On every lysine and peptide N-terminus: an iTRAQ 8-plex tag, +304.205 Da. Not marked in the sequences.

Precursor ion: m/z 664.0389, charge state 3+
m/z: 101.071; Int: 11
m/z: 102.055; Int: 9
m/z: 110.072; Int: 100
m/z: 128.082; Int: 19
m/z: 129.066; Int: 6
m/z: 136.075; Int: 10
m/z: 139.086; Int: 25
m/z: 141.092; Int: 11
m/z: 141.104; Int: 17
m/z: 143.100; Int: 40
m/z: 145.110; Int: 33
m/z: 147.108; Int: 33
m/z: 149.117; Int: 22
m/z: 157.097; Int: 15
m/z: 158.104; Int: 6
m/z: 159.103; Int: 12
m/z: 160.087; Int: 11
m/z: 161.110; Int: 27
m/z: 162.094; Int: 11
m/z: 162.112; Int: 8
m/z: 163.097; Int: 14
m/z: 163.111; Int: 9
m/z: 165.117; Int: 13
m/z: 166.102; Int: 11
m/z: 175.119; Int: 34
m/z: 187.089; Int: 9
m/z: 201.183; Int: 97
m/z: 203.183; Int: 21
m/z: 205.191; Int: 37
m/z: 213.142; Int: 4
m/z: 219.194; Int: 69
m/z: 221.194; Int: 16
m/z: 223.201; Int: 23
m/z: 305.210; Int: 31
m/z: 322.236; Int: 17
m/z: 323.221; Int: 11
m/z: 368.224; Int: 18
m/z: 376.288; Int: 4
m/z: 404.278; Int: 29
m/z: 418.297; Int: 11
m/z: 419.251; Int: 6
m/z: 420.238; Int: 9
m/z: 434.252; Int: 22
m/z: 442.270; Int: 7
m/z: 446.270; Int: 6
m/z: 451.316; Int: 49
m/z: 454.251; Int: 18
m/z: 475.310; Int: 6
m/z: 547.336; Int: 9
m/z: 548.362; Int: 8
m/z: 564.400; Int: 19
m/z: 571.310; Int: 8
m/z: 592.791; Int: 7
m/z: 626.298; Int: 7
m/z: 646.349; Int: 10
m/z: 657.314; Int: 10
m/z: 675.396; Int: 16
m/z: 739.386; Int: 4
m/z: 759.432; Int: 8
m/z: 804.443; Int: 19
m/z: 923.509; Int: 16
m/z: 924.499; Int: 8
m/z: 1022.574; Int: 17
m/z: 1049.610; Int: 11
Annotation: {"y1 +K": 451.316, "y2 +L": 564.400, "y7": 1049.610, "b1 +E": 434.252, "b2 +L": 547.336, "b3 +Q": 675.396, "b4 +E": 804.443, "b8++": 592.791, "b9++ +E": 657.314, "immonium Q": 101.071, "immonium E": 102.055, "immonium H": 110.072, "tag ion": 305.210}
Interpretation: ELQEHGADELLK
Est. probability: 99%
Cleavages seen: 9 of 11
Protein match: Arp2/3 complex 34 kDa subunit (A0A3Q1EFI1)
Protein positions: 66-77
Species: Acanthochromis polyacanthus

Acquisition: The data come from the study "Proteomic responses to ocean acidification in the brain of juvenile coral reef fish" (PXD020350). Taxon: Acanthochromis polyacanthus. The protein sample was treated with trypsin for digestion. Which instrument? Q Exactive HF.